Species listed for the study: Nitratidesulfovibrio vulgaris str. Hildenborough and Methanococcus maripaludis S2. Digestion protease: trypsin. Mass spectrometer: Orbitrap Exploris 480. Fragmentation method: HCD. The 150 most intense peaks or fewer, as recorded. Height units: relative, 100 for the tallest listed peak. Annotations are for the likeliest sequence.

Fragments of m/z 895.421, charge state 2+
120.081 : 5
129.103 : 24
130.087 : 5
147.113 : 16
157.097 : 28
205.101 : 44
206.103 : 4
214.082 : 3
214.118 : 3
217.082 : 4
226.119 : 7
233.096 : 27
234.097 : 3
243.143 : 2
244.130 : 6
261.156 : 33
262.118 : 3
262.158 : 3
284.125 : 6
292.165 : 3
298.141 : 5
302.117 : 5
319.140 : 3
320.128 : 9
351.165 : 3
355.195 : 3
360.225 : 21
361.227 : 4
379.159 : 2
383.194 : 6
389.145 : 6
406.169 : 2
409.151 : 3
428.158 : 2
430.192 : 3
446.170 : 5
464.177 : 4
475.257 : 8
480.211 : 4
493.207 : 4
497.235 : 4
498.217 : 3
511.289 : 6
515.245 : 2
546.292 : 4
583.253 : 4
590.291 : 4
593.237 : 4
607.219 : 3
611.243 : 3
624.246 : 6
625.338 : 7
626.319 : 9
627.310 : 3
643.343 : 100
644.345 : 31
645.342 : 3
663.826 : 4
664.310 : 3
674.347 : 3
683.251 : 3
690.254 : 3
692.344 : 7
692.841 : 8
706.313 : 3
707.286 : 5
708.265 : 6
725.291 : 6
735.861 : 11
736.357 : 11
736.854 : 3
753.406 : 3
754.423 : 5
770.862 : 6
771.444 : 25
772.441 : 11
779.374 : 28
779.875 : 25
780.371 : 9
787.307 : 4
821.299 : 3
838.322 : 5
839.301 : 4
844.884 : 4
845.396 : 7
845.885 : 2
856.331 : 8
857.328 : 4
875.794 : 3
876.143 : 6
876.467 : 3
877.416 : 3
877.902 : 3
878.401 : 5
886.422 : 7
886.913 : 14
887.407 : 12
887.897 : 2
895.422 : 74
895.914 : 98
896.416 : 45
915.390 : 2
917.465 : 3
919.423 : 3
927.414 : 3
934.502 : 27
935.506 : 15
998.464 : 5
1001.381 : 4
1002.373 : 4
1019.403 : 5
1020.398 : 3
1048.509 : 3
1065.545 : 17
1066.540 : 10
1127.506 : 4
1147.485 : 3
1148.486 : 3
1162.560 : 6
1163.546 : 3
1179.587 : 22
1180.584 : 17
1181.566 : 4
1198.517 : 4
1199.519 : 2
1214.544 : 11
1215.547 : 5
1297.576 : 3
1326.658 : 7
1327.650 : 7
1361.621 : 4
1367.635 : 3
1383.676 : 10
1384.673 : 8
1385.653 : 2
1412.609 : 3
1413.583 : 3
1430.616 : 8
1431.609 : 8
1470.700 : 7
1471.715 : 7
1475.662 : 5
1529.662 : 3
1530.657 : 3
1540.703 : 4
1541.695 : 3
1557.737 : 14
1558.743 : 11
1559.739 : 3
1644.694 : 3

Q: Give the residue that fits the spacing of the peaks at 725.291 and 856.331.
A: The gap comes to 131.040. The residue that fits is methionine (M), residue mass 131.040.

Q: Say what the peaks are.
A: 147.11 -> y1 | 261.16 -> y2 | 360.23 -> y3 | 475.26 -> y4 | 546.29 -> y5 | 643.34 -> y6 | 771.44 -> y7 | 934.50 -> y8 | 1065.55 -> y9 | 1179.59 -> y10 | 590.29 -> y10 2+ | 1326.66 -> y11 | 663.83 -> y11 2+ | 1383.68 -> y12 | 692.34 -> y12 2+ | 1470.70 -> y13 | 735.86 -> y13 2+ | 1557.74 -> y14 | 779.37 -> y14 2+ | 844.88 -> y15 2+ | 233.10 -> b2 | 320.13 -> b3 | 464.18 -> b5 | 611.24 -> b6 | 725.29 -> b7 | 856.33 -> b8 | 1019.40 -> b9 | 1147.49 -> b10 | 1430.62 -> b13 | 1529.66 -> b14 | 129.10 -> y1-H2O | 130.09 -> y1-NH3 | 244.13 -> y2-NH3 | 625.34 -> y6-H2O | 626.32 -> y6-NH3 | 754.42 -> y7-NH3 | 917.47 -> y8-NH3 | 1048.51 -> y9-NH3 | 1162.56 -> y10-NH3 | 1540.70 -> y14-NH3 | 770.86 -> y14-NH3 2+ | 302.12 -> b3-H2O | 389.15 -> b4-H2O | 446.17 -> b5-H2O | 593.24 -> b6-H2O | 707.29 -> b7-H2O | 708.27 -> b7-NH3 | 838.32 -> b8-H2O | 839.30 -> b8-NH3 | 1001.38 -> b9-H2O | 1297.58 -> b12-H2O | 1412.61 -> b13-H2O | 1413.58 -> b13-NH3 | 205.10 -> a2 | 583.25 -> a6 | 886.42 -> prec-H2O 2+ | 886.91 -> prec-NH3 2+ | 895.42 -> prec 2+ | 214.12 -> int. VN | 262.12 -> int. FN | 284.13 -> int. PAD | 292.17 -> int. YK | 319.14 -> int. GFN | 379.16 -> int. SSGF | 383.19 -> int. PADV | 497.24 -> int. PADVN | 120.08 -> F immonium | 206.10 -> a2 M+1 | 234.10 -> b2 M+1 | 262.16 -> y2 M+1 | 361.23 -> y3 M+1 | 644.35 -> y6 M+1 | 692.84 -> y12 2+ M+1 | 736.36 -> y13 2+ M+1 | 736.85 -> y13 2+ M+2 | 772.44 -> y7 M+1 | 779.88 -> y14 2+ M+1 | 780.37 -> y14 2+ M+2 | 857.33 -> b8 M+1 | 887.41 -> prec-NH3 2+ M+1 | 935.51 -> y8 M+1 | 1020.40 -> b9 M+1 | 1066.54 -> y9 M+1 | 1148.49 -> b10 M+1 | 1180.58 -> y10 M+1 | 1327.65 -> y11 M+1 | 1384.67 -> y12 M+1 | 1431.61 -> b13 M+1 | 1471.72 -> y13 M+1 | 1530.66 -> b14 M+1 | 1541.70 -> y14-NH3 M+1 | 1558.74 -> y14 M+1 | 1559.74 -> y14 M+2

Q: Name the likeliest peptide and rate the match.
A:
  TMSSGFNMYKPADVNK - near certain, 99%